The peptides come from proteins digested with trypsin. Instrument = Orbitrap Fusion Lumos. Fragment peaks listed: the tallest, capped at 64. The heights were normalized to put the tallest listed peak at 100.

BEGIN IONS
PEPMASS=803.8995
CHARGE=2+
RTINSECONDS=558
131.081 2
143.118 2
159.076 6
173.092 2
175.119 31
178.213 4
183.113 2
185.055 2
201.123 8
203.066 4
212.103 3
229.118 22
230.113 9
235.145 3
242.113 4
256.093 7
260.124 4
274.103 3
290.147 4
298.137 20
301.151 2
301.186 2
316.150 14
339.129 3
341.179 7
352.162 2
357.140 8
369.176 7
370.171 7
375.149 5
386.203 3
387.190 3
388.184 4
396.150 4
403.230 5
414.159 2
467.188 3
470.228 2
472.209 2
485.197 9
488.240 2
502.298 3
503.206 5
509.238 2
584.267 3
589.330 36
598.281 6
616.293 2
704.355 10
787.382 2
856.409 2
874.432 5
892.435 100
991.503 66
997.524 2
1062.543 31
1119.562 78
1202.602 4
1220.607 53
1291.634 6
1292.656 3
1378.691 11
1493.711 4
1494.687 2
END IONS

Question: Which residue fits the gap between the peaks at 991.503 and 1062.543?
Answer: Difference 71.040, in line with alanine (A) (residue mass 71.037).

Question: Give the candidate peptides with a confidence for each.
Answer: IDSATGAVSTDSVLDR
Est. probability: 0.99

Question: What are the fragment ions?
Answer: 175.12 = y1 | 290.15 = y2 | 403.23 = y3 | 502.30 = y4 | 589.33 = y5 | 704.36 = y6 | 892.44 = y8 | 991.50 = y9 | 1062.54 = y10 | 1119.56 = y11 | 1220.61 = y12 | 1291.63 = y13 | 1378.69 = y14 | 1493.71 = y15 | 229.12 = b2 | 316.15 = b3 | 387.19 = b4 | 488.24 = b5 | 616.29 = b7 | 386.20 = y3-NH3 | 874.43 = y8-H2O | 1202.60 = y12-H2O | 298.14 = b3-H2O | 369.18 = b4-H2O | 470.23 = b5-H2O | 598.28 = b7-H2O | 201.12 = a2 | 131.08 = SA-CO internal | 159.08 = SA internal | 173.09 = AT internal | 185.06 = DS-H2O internal | 203.07 = DS internal | 212.10 = ATG-H2O internal | 230.11 = ATG internal | 242.11 = SAT-H2O internal | 256.09 = DSA-H2O internal | 260.12 = SAT internal | 274.10 = DSA internal | 301.15 = ATGA internal | 375.15 = DSAT internal